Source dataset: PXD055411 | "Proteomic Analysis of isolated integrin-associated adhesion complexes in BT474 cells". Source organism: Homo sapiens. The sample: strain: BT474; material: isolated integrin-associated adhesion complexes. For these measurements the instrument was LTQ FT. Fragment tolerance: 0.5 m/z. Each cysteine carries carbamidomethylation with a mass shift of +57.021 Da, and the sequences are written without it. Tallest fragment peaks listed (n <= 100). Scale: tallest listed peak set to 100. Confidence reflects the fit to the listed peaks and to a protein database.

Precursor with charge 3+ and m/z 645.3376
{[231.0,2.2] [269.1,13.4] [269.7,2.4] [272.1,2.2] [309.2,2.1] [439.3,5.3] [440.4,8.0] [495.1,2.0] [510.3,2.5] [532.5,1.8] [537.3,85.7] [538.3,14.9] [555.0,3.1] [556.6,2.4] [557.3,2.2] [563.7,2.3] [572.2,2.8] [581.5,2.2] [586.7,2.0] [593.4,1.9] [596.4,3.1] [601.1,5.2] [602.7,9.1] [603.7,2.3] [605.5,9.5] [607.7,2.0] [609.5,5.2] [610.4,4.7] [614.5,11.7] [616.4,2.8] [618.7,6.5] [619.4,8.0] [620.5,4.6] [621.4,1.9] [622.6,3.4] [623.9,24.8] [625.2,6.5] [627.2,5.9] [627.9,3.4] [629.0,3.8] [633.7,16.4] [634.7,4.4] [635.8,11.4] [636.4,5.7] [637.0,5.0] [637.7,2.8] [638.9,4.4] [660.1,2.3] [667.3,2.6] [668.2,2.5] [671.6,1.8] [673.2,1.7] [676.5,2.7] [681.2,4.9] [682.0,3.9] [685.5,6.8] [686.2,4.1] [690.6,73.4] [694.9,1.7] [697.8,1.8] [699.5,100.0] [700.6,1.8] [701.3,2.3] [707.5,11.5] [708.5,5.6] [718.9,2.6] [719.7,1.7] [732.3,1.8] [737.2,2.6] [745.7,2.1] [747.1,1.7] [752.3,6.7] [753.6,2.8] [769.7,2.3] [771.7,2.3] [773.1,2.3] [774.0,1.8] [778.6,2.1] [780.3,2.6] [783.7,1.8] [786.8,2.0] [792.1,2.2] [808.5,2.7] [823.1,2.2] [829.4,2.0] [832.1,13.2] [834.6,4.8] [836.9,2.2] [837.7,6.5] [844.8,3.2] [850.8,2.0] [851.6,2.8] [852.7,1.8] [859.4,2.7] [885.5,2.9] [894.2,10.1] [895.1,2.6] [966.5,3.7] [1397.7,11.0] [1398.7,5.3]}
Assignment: not identified